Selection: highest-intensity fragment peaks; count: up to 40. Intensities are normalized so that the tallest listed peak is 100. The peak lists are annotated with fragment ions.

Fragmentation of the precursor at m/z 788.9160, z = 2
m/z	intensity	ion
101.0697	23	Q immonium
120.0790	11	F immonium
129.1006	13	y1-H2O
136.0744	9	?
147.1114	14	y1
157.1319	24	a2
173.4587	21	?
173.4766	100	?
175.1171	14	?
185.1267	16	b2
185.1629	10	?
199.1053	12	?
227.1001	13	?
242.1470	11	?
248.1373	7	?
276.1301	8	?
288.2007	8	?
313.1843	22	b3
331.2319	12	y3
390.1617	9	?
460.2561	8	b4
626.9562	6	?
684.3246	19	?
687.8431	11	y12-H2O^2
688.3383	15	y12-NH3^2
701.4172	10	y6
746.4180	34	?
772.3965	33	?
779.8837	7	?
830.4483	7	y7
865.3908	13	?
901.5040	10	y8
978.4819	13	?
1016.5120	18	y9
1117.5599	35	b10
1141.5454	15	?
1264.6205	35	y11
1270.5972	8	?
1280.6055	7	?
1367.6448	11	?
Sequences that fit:
1. ALQFTDAEQLEALK (99%)
Modifications: none
Calculated mass: 1575.8144 Da
Error: +1.9 ppm
Intensity explained: 42%
Bond coverage: 10 of 13
Neutral mass: 1575.817 Da
Residues the ladder does not order: A1-L2, Q9-L10, A12-L13

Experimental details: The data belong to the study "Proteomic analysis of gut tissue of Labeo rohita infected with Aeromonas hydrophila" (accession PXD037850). Species sampled: Labeo rohita. Sample conditions: material: intestine tissue; treatment: vehicle (PBS injection); time: 48 hours post infection. Enzyme: trypsin. MS2 spectra: HCD, acquired on Orbitrap Fusion.